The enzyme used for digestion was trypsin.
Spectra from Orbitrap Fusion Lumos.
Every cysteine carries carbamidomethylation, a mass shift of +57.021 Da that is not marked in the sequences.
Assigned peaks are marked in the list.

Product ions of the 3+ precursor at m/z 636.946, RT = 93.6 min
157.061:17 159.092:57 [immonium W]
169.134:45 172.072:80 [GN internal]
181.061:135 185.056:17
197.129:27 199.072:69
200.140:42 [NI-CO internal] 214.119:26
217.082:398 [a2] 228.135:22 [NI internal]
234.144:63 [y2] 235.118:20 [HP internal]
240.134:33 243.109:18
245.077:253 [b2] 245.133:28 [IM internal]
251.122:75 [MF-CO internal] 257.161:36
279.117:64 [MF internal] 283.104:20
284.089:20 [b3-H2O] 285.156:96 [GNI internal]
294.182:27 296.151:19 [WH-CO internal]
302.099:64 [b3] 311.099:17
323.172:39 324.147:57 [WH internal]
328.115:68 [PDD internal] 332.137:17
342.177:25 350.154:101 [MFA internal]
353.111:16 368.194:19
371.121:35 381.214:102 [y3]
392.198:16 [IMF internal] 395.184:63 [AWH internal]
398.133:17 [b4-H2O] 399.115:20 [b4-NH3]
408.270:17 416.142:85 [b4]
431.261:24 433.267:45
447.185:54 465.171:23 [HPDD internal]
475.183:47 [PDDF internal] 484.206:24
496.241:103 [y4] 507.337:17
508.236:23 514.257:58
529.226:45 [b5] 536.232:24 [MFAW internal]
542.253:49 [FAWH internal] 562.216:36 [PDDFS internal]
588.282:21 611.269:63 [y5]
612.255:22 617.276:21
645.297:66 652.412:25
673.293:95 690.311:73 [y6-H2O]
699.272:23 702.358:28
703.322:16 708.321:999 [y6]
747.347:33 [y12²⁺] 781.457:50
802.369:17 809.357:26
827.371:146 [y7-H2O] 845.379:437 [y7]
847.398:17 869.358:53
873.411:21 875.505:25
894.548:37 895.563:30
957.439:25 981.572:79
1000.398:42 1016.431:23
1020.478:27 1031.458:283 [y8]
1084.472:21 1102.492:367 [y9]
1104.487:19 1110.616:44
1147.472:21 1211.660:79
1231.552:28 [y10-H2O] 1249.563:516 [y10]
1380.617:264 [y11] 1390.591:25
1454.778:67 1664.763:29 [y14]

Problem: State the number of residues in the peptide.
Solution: Residues: 16.

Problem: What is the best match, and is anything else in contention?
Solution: DEGNIMFAWHPDDFSK [0.99]

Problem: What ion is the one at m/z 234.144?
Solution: At m/z 234.144 the ion is y2, which denotes the last 2 residues (SK), charge 1+.

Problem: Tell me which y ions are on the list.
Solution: y2, y3, y4, y5, y6, y7, y8, y9, y10, y11, y12 and y14.

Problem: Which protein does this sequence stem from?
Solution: Amine oxidase domain-containing protein (g.28406, A0A1B6GBZ3, Cuerna arida), residues 383 to 398.